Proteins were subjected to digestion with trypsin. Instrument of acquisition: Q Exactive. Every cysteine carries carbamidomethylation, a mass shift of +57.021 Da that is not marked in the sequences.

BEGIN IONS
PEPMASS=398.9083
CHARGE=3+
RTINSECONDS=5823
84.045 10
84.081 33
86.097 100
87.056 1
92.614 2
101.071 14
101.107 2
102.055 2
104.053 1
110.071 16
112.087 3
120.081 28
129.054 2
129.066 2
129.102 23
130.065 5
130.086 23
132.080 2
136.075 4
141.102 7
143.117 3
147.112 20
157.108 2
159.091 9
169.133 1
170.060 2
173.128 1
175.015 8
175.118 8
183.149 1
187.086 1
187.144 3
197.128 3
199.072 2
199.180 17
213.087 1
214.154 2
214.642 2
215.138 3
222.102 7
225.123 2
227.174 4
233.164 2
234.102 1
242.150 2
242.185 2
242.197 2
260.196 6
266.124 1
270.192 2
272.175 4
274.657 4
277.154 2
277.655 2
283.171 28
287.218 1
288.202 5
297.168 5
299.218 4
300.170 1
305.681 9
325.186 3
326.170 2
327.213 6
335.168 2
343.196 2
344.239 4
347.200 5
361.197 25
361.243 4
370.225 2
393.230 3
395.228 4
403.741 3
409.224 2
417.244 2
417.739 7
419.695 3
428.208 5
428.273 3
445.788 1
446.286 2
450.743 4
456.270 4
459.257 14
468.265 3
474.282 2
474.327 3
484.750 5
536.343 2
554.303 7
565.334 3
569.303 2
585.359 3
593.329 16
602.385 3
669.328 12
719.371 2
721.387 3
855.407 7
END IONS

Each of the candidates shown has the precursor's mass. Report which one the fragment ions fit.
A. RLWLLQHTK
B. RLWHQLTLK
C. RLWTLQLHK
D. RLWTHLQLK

B
Matched fragment ions of the b and y series: 5 for A, 14 for B, 4 for C and 6 for D.

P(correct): 99%
Labelled peaks: [(84.045, "immonium Q-NH3"), (84.081, "immonium K-NH3"), (86.097, "immonium L/I"), (101.071, "immonium Q"), (101.107, "immonium K"), (110.071, "immonium H"), (112.087, "immonium R-NH3"), (129.102, "y1-H2O"), (130.086, "y1-NH3"), (147.112, "y1"), (159.091, "immonium W"), (187.144, "int. LT-CO"), (197.128, "int. LT-H2O"), (214.154, "int. QL-CO"), (215.138, "int. LT"), (242.150, "int. QL"), (242.185, "y2-H2O"), (242.197, "a2"), (260.196, "y2"), (266.124, "int. HQ"), (270.192, "b2"), (272.175, "int. LW-CO"), (297.168, "b4 2+"), (300.170, "int. LW"), (325.186, "int. QLT-H2O"), (343.196, "int. QLT"), (361.197, "b5 2+"), (361.243, "y3"), (370.225, "y6 2+"), (393.230, "parent-NH3 3+"), (409.224, "b6-NH3 2+"), (417.739, "b6 2+"), (428.273, "a3"), (456.270, "b3"), (459.257, "b7-H2O 2+"), (468.265, "b7 2+"), (474.327, "y4"), (565.334, "a4"), (585.359, "y5-NH3"), (593.329, "b4"), (602.385, "y5"), (721.387, "b5")]